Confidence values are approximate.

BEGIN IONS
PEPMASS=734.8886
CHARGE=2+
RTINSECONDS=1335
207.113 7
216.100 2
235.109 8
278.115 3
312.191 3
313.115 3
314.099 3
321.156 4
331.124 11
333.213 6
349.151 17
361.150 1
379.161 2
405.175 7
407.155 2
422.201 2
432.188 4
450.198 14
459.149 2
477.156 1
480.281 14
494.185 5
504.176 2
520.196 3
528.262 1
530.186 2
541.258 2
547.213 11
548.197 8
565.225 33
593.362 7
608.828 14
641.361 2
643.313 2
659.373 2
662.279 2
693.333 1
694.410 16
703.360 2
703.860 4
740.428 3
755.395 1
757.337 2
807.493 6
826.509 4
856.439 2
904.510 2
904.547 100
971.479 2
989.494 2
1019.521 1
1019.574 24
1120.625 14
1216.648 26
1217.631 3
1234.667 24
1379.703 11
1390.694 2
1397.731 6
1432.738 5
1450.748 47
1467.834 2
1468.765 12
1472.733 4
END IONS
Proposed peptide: AYNTDPITLFSVK
Confidence in the match: very strong, 99%
Modifications: none
Calculated monoisotopic mass: 1467.7609 Da
Error: +1.2 ppm
Explained intensity: 77%
Bonds covered: 10 of 12
From protein: DUF3313 domain-containing protein (Amuc_1105, B2UR46)
Position in protein: 165-177
Observed mass: 1467.763 Da
Labelled peaks: 333.213 = y3, 480.281 = y4, 593.362 = y5, 694.410 = y6, 807.493 = y7, 904.547 = y8, 1019.574 = y9, 1120.625 = y10, 1234.667 = y11, 1397.731 = y12, 235.109 = b2, 349.151 = b3, 450.198 = b4, 565.225 = b5, 662.279 = b6, 989.494 = b9, 1216.648 = y11-H2O, 1217.631 = y11-NH3, 608.828 = y11-H2O^2+, 432.188 = b4-H2O, 547.213 = b5-H2O, 548.197 = b5-NH3, 971.479 = b9-H2O, 207.113 = a2, 321.156 = a3, 422.201 = a4, 1468.765 = p, 278.115 = int YN, 312.191 = int PIT, 313.115 = int NTD-H2O, 331.124 = int NTD, 361.150 = int YNT-H2O, 379.161 = int YNT, 494.185 = int YNTD, 659.373 = int PITLFS

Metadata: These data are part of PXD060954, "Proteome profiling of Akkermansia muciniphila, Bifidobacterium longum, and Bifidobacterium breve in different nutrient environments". Source species: Akkermansia muciniphila ATCC BAA-835. Experimental condition: strain: ATCC BAA-835; treatment: monoculture; medium: BHI base medium; material: cell pellet; time: 24 h. Peptides were generated by digestion with trypsin. Acquisition was done on timsTOF Pro.